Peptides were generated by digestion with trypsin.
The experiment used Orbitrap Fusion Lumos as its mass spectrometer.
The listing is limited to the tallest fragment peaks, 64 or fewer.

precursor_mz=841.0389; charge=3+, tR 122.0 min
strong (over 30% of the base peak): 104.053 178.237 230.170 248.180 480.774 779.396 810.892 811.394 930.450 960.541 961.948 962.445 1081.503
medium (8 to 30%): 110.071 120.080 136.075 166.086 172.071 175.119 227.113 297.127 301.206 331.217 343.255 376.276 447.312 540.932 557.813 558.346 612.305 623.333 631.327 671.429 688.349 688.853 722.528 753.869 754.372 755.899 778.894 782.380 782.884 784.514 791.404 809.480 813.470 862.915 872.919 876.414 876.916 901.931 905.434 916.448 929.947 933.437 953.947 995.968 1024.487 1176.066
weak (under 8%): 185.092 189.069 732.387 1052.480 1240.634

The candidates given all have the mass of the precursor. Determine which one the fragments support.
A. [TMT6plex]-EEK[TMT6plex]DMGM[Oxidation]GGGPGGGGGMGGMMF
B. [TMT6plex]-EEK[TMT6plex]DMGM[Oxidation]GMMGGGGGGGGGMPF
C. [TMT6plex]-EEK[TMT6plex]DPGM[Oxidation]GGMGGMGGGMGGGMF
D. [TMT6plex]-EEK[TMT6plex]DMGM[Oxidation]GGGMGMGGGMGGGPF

C, namely [TMT6plex]-EEK[TMT6plex]DPGM[Oxidation]GGMGGMGGGMGGGMF.

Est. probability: 90%
Competing matches: [TMT6plex]-EEK[TMT6plex]DPGMGGM[Oxidation]GGMGGGMGGGMF, probability 10%
Peak identities under the best match: M immonium 104.05, F immonium 120.08, y(1) 166.09, internal-GGG 172.07, tag ion 230.17, y(2) 297.13, a(1) 331.22, b(4)^2 480.77, b(6)^2 557.81, b(7)^2 631.33, b(9)^2 688.35, b(9)^2 13C 688.85, b(10)^2 753.87, b(11)^2 782.38, b(11)^2 13C 782.88, b(12)^2 810.89, b(12)^2 13C 811.39, b(13)^2 876.41, b(13)^2 13C 876.92, b(15)^2 933.44, b(4) 960.54, b(16)^2 961.95